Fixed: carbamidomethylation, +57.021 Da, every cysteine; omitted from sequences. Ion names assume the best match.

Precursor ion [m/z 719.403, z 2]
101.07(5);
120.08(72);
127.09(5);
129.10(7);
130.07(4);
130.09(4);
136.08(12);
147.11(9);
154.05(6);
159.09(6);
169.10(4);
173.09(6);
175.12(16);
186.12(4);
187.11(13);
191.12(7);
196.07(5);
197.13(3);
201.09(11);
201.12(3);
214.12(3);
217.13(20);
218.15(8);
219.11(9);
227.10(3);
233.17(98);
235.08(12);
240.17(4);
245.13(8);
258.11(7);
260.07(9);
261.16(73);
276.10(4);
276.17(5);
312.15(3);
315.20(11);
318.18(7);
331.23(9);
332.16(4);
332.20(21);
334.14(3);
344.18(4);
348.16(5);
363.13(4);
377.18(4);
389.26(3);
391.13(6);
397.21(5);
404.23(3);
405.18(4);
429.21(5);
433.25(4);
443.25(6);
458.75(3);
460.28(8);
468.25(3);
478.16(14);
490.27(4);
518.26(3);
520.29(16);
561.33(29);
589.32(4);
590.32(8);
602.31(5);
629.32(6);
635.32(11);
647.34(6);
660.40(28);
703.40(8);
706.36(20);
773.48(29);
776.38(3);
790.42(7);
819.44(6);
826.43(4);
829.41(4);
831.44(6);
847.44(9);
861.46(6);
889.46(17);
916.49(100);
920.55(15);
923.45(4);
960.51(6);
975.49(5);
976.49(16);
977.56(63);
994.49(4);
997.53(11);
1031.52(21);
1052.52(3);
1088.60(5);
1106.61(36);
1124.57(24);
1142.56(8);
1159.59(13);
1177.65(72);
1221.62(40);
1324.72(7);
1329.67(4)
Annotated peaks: {"y1": 147.11, "y2": 218.15, "y3": 331.23, "y4": 460.28, "y5": 561.33, "y6": 660.40, "y7": 773.48, "y8": 920.55, "y9": 977.56, "y10": 1106.61, "y11": 1177.65, "y12": 1324.72, "b2": 261.16, "b3": 332.20, "b5": 518.26, "y1-H2O": 129.10, "y1-NH3": 130.09, "y2-NH3": 201.12, "y4-NH3": 443.25, "y10-H2O": 1088.60, "a2": 233.17, "a5": 490.27, "int. AE-CO": 173.09, "int. FA-CO": 191.12, "int. AE": 201.09, "int. FA": 219.11, "int. AEG": 258.11, "int. GFL": 318.18, "int. EGF": 334.14, "int. TEI": 344.18, "int. FAE": 348.16, "int. FAEG": 405.18, "Imm-F": 120.08}
Assignment: LFAEGFLVTEIAK
Estimated confidence: near certain, 99%
Not ruled out: nothing close
Modified residues: none
Formula: C69H108N14O19
Calculated mass: 1436.7915 Da
Matched intensity: 52%
Cleavages seen: 12 of 12
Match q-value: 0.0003
From protein: Transcriptional regulatory protein RcsB (rcsB, A0A0M2G8T8)
Residues: 161-173
Protein's organism: Enterobacter cloacae
Observed mass: 1436.791 Da
Order not shown by the fragments: none

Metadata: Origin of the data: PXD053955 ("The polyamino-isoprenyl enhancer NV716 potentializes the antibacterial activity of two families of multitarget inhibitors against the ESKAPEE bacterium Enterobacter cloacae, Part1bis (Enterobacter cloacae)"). The biological material was derived from Enterobacter cloacae. Conditions of this sample: strain: ATCC 23355; material: cell lysate; extract: streptavidin enrichment of click-labelled proteins. Protein cleavage by trypsin. These spectra were measured on Q Exactive Plus. Multiply charged fragments may be listed at their singly charged m/z, since the data were charge-deconvoluted.